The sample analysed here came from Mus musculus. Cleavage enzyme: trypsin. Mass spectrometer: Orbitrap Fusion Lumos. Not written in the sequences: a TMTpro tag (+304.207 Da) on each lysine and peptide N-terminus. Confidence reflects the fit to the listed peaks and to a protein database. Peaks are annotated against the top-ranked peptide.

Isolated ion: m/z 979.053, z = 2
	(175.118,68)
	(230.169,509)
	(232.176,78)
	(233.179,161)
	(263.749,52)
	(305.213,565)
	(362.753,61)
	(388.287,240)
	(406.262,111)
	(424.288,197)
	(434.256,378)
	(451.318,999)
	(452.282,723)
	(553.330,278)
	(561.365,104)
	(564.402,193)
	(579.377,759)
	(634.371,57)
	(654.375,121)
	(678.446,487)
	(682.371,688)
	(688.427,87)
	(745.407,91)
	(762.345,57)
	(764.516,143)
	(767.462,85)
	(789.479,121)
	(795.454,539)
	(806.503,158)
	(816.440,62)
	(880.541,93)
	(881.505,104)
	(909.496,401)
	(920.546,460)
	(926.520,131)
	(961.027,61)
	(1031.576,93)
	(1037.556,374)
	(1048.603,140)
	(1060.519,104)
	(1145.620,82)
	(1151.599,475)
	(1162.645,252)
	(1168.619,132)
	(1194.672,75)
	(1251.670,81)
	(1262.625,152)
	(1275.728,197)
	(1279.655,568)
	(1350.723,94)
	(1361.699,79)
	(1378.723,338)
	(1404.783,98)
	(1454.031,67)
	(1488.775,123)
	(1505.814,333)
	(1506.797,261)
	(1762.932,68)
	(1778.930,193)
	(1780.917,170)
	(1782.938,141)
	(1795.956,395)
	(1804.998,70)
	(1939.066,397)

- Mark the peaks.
  305.213	cleaved tag
424.288	a1
451.318	y1
452.282	b1
553.330	b2
561.365	y2-18
579.377	y2
654.375	a3
678.446	y3
682.371	b3
767.462	a4
789.479	y4-17
795.454	b4
806.503	y4
881.505	a5
909.496	b5
920.546	y5
1031.576	y6-17
1037.556	b6
1048.603	y6
1145.620	y7-17
1151.599	b7
1162.645	y7
1262.625	b8-17
1275.728	y8
1279.655	b8
1350.723	a9
1361.699	b9-17
1378.723	b9
1404.783	y9
1488.775	b10-18
1505.814	y10

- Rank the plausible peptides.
  FTELNQNQVQK [very high]

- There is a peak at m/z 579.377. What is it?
  m/z 579.377: y2, the last 2 residues (QK), charge 1+.

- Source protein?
  Hexokinase-2 (Hk2, O08528), residues 11 to 21.